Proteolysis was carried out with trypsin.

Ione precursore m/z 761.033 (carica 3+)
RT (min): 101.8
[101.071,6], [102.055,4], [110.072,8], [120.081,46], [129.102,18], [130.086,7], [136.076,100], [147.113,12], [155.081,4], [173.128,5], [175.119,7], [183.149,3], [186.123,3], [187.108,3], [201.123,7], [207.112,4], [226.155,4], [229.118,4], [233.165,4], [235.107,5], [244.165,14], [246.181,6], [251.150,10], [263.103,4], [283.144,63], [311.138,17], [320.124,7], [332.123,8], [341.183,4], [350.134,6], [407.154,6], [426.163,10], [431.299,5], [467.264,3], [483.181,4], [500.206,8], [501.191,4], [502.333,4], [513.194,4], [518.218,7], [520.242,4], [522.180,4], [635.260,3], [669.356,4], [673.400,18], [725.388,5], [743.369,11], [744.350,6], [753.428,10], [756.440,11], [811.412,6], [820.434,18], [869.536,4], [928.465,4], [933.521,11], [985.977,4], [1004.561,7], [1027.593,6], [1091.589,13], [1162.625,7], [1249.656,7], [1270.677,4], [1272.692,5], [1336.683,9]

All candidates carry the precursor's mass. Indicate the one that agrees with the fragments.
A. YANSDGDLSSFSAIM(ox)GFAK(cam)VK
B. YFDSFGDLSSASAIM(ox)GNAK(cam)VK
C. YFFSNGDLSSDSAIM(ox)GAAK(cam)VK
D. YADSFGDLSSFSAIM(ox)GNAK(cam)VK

Answer B: YFDSFGDLSSASAIM(ox)GNAK(cam)VK.

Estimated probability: 90%
Fragment annotation: 120.08 -> immonium F, 129.10 -> y_1-18, 130.09 -> y_1-17, 136.08 -> immonium Y, 147.11 -> y_1, 173.13 -> int(LS-28), 201.12 -> int(LS), 207.11 -> int(SF-28), 229.12 -> int(DL), 235.11 -> int(SF), 246.18 -> y_2, 263.10 -> int(FD), 283.14 -> a_2, 311.14 -> b_2, 320.12 -> int(FGD), 332.12 -> int(FDS-18), 350.13 -> int(FDS), 407.15 -> int(DSFG), 426.16 -> b_3, 431.30 -> y_3, 467.26 -> y_8^2+, 502.33 -> y_4, 513.19 -> b_4, 673.40 -> y_6, 725.39 -> y_14^2+, 756.44 -> y_7-64, 811.41 -> y_16^2+, 820.43 -> y_7, 928.47 -> y_18^2+, 933.52 -> y_8, 985.98 -> y_19^2+, 1004.56 -> y_9, 1027.59 -> y_10-64, 1091.59 -> y_10, 1162.63 -> y_11, 1249.66 -> y_12, 1272.69 -> y_13-64, 1336.68 -> y_13